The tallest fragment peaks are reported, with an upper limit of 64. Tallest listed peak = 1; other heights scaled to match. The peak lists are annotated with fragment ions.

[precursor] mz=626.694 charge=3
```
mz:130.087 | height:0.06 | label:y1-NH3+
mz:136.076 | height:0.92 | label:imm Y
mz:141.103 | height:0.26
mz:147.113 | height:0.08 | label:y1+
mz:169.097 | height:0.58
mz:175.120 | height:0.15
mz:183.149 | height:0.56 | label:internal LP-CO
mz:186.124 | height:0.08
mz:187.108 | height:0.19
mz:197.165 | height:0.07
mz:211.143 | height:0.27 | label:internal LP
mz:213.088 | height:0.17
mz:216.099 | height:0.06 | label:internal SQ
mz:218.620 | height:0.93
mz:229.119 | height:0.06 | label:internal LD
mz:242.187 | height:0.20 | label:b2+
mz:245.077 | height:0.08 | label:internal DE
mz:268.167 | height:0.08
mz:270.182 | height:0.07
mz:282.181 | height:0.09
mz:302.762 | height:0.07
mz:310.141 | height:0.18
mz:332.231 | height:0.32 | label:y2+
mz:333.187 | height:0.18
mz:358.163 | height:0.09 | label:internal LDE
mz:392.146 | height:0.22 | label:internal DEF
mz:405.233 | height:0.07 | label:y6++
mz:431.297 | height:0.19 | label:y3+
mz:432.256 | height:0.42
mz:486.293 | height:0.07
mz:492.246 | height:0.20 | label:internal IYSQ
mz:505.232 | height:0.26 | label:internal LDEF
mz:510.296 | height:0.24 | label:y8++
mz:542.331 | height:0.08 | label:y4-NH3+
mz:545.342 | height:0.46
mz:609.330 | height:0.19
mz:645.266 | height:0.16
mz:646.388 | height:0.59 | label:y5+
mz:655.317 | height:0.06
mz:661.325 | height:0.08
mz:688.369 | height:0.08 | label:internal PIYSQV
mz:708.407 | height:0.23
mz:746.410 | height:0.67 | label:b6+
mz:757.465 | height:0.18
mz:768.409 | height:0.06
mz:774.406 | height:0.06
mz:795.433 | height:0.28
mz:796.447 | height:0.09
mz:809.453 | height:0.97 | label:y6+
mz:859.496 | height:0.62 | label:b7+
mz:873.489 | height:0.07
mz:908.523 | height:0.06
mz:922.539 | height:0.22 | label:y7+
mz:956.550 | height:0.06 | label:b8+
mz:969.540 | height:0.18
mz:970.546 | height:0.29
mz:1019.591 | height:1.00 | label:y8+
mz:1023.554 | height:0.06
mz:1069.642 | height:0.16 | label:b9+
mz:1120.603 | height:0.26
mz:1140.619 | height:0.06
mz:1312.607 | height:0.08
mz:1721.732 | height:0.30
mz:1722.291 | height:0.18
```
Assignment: IKLDEFLPIYSQVK[Carbamidomethyl]K
Assignment confidence: leaning
Next best: IKLDEFLPIYSQVKK[Carbamidomethyl] (doubtful)

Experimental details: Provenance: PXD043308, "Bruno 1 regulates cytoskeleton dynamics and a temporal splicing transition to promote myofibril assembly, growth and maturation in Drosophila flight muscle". Origin (species): Drosophila melanogaster. Experimental condition: material: flight muscle. Digested with trypsin. Fragmentation by HCD; spectra measured on Q Exactive HF.